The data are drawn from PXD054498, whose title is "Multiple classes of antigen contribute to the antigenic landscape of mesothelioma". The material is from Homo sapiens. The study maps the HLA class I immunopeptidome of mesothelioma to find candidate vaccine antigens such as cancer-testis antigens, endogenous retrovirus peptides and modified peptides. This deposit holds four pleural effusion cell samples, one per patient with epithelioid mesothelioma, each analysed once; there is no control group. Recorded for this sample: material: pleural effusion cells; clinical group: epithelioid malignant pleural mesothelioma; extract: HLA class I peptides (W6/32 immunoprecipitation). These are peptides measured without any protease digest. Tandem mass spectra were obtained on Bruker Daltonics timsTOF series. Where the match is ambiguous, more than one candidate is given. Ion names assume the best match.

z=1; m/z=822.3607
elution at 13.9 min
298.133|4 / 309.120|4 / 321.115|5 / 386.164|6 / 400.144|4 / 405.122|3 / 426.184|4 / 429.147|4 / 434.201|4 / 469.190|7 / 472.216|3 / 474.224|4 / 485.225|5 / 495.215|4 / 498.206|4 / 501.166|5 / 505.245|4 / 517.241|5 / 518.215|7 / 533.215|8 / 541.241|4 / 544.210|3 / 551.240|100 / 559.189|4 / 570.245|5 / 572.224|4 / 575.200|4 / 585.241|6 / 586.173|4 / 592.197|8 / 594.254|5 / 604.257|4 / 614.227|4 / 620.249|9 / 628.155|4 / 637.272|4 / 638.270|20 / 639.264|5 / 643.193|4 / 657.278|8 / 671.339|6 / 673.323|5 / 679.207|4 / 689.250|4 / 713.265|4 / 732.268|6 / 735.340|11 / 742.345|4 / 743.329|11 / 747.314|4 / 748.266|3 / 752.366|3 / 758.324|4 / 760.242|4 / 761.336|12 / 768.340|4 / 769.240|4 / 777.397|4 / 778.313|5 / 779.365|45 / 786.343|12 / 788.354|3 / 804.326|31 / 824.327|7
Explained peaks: 551.240 [y6], 638.270 [y7], 570.245 [b7], 657.278 [b8], 495.215 [b6-H2O], 639.264 [b8-H2O], 386.164 [int PGSGS]
Putative peptide: SPSPGSGSF
Confidence: 99%
Modifications: none | Elemental formula: C35H51N9O14 | Theoretical neutral mass: 821.3555 Da | Error: -2.6 ppm | Cleavages seen: 4 of 8 | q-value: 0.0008 | Protein: SAM and SH3 domain-containing protein 3 (SASH3, O75995) | Protein's organism: Homo sapiens | Neutral mass: 821.353 Da